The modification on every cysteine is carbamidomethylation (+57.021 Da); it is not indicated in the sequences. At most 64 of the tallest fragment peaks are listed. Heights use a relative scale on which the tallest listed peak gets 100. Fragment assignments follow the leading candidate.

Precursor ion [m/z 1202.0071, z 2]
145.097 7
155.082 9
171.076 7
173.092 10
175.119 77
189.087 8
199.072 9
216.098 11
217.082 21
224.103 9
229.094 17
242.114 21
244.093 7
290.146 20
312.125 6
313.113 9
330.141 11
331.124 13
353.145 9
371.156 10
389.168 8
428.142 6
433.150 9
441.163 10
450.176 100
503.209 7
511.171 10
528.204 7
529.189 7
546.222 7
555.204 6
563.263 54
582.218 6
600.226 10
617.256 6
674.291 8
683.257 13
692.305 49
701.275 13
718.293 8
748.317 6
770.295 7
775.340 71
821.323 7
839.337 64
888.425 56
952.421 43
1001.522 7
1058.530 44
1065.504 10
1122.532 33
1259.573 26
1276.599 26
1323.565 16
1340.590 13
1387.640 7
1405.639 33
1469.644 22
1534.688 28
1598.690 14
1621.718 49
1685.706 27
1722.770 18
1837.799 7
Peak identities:
- y1 +R, 175.119
- y2 +D, 290.146
- y3 +C, 450.176
- y4 +I, 563.263
- y5 +E, 692.305
- y6 +M(+15.99), 839.337
- y7 +I, 952.421
- y8 +L, 1065.504
- y9 +G, 1122.532
- y10 +W(+31.99), 1340.590
- y11 +E, 1469.644
- y12 +E, 1598.690
- y13 +S, 1685.706
- b2 +AT, 173.092
- b4 +SE, 389.168
- b5 +N, 503.209
- b6 +N, 617.256
- b7 +T, 718.293
- y3-NH3, 433.150
- y5-H2O, 674.291
- y6-CH4SO, 775.340
- y6-H2O, 821.323
- y7-CH4SO, 888.425
- y9-CH4SO, 1058.530
- y10-CH4SO, 1276.599
- y10-NH3, 1323.565
- y11-CH4SO, 1405.639
- y12-CH4SO, 1534.688
- y13-CH4SO, 1621.718
- y14-CH4SO, 1722.770
- b2-H2O, 155.082
- b3-H2O, 242.114
- b4-H2O, 371.156
- b6-NH3, 600.226
- b7-NH3, 701.275
- a2, 145.097
- int. TS-H2O, 171.076
- int. TS, 189.087
- int. SE-H2O, 199.072
- int. NT, 216.098
- int. SE, 217.082
- int. NN, 229.094
- int. EN, 244.093
- int. SEN-H2O, 313.113
- int. NNT, 330.141
- int. SEN, 331.124
Likeliest peptide: ATSENNTSEEW(+31.99)GLIM(+15.99)EICDR
Confidence: good, 90%
Lower-ranked matches: none
Elemental formula: C96H151N27O41S2; Theoretical neutral mass: 2402.0002 Da; Bonds covered: 17 of 19; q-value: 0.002; Measured neutral mass: 2402.000 Da; Stretches of unproven order: A1-T2, S3-E4

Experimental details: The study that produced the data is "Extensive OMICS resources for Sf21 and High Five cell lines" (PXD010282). Organisms in this study: Spodoptera frugiperda and Trichoplusia ni. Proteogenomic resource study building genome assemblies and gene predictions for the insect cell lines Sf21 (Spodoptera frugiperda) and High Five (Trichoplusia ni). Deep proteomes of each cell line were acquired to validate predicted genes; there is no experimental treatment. Conditions of this sample: strain: Sf21; material: cells; extract: tryptic peptides, high pH reversed-phase prefractionated; method: MaxQuant Andromeda peak list, HCD FTMS. Protease: trypsin. Charge deconvolution was applied to those fragments whose charge was readable.